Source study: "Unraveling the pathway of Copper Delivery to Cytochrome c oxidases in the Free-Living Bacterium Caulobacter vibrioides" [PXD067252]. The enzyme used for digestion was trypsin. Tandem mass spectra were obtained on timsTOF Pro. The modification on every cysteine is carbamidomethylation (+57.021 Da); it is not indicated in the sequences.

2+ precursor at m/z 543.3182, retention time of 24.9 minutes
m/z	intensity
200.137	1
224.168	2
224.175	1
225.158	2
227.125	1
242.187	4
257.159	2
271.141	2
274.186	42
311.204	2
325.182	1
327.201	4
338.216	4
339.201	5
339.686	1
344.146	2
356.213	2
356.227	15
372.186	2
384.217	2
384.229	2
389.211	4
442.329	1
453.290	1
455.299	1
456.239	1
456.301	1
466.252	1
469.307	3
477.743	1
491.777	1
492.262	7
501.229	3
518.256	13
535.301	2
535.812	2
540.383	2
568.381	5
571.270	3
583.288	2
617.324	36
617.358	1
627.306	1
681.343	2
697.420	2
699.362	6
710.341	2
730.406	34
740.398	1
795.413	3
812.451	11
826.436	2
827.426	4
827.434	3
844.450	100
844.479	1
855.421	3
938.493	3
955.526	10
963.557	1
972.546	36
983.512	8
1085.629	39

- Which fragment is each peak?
  274.186 is y2 +VR; 389.211 is y3 +D; 518.256 is y4 +E; 617.324 is y5 +V; 730.406 is y6 +L; 844.450 is y7 +N; 972.546 is y8 +K; 242.187 is b2 +LK; 356.227 is b3 +N; 469.307 is b4 +L; 568.381 is b5 +V; 697.420 is b6 +E; 812.451 is b7 +D; 257.159 is y2-NH3; 372.186 is y3-NH3; 501.229 is y4-NH3; 826.436 is y7-H2O; 827.426 is y7-NH3; 955.526 is y8-NH3; 224.175 is b2-H2O; 225.158 is b2-NH3; 338.216 is b3-H2O; 339.201 is b3-NH3; 795.413 is b7-NH3; 540.383 is a5; 1085.629 is prec; 327.201 is int(NLV); 344.146 is int(VED); 455.299 is int(KNLV)

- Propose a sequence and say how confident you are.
  LKNLVEDVR
Estimated confidence: firm

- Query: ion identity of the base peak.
  What appears at m/z 844.450 is y7, namely the last 7 residues (NLVEDVR), charge 1+.